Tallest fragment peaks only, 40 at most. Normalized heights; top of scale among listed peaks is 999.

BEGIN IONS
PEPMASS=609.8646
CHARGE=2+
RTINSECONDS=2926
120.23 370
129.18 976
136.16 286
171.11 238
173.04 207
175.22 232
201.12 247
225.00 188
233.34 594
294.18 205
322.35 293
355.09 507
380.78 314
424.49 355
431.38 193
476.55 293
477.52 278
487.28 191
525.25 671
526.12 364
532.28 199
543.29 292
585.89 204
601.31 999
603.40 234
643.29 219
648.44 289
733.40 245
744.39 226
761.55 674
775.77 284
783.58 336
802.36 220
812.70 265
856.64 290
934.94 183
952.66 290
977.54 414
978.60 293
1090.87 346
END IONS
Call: KLSEIVVQFR
Probability: 99%
Modifications: none
Calculated monoisotopic mass: 1217.7132 Da
Error: +1.2 ppm
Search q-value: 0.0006
Species: Methylorubrum extorquens
Order not shown by the fragments: S3-E4, V6-Q8
What each peak is: y1 175.22, y2 322.35, y5 648.44, y6 761.55, y8 977.54, y9 1090.87, y4-NH3 532.28, precursor-H2O^2 601.31, imm(F) 120.23, y8 iso1 978.60

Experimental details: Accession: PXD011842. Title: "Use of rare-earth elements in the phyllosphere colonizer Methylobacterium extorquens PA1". Derived from Methylorubrum extorquens PA1. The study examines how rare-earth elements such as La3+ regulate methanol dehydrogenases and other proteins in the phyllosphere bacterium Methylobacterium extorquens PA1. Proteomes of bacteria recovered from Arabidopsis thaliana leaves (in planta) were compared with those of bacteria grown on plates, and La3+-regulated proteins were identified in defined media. Experimental condition: strain: PA1; material: bacterial cells. Proteolysis: trypsin. Spectra were acquired by HCD fragmentation; the instrument was Orbitrap Fusion. Expect fragment mass errors of up to 0.5 m/z.